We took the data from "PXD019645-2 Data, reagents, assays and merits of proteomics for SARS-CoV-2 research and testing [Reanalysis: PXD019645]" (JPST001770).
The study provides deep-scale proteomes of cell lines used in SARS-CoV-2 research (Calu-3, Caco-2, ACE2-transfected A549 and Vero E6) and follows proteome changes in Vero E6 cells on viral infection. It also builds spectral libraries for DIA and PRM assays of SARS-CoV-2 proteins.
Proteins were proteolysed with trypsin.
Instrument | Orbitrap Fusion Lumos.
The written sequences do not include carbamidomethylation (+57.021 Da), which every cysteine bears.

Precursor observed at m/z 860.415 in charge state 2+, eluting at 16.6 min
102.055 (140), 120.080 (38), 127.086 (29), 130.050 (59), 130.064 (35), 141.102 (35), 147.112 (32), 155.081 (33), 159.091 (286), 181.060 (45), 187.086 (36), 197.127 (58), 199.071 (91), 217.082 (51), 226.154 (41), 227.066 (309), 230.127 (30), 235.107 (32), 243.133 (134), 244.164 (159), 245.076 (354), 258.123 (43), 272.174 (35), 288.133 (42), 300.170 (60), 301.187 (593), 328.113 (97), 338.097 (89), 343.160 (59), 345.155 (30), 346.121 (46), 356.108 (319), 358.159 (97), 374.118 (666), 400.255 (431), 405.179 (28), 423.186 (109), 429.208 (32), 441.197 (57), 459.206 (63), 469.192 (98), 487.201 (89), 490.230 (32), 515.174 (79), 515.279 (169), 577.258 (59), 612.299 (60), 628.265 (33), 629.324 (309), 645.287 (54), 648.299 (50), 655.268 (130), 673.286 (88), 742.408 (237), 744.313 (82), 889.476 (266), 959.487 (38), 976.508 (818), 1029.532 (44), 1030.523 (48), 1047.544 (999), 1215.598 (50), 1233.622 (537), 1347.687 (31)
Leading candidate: EDELWASFLNDVGPK (99%)
Modifications: none | Chemical formula: C78H114N18O26 | Neutral mass: 1718.815 Da | Order taken from the database: E1-D2
Fragment assignments:
y10+: 1047.544
y9+: 976.508
b3+: 374.118
y3+: 301.187
y11+: 1233.622
y4+: 400.255
b2+: 245.076
b3-H2O+: 356.108
b2-H2O+: 227.066
y6+: 629.324
Imm-W: 159.091
y8+: 889.476
y7+: 742.408
y5+: 515.279
y2+: 244.164
a1+: 102.055
internal EL: 243.133
b5-H2O+: 655.268
b4-H2O+: 469.192
internal DEL: 358.159
b4+: 487.201
b5+: 673.286
b6+: 744.313
a4+: 459.206
y6-NH3+: 612.299
internal LW: 300.170
internal LND: 343.160
a5+: 645.287
a2+: 217.082
y10-NH3+: 1030.523
a3+: 346.121
y10-H2O+: 1029.532
internal WA: 258.123
y2-H2O+: 226.154
Imm-F: 120.080
y9-NH3+: 959.487
internal LW-CO: 272.174
internal GP: 155.081
internal FLND: 490.230
internal SF: 235.107
y1+: 147.112
internal WA-CO: 230.127
internal WAS: 345.155
internal GP-CO: 127.086